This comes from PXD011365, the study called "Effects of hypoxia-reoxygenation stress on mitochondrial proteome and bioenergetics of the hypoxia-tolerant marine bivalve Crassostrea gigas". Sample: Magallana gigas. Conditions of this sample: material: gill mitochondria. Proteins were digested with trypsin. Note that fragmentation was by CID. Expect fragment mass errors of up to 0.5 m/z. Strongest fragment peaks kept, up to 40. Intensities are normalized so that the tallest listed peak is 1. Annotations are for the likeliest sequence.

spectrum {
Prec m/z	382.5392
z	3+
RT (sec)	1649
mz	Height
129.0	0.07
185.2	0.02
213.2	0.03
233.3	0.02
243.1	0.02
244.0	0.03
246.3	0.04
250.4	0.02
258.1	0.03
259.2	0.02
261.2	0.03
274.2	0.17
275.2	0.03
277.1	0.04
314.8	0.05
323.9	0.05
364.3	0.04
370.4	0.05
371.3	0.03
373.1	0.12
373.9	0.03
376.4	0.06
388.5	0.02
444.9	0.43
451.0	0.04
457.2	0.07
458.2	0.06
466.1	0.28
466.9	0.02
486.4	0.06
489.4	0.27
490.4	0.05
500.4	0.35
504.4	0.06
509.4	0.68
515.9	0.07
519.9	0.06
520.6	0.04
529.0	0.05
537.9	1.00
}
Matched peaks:
323.9  y5++
444.9  y7++
509.4  y8++
537.9  y9++
Leading candidate: AGEIEEELKK 0.99
Elemental formula: C49H84N12O19 | Explained intensity: 47% | Backbone bonds with an ion: 4 of 9 | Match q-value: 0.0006 | Neutral mass: 1144.596 Da | Order taken from the database: I4-E5, E6-K10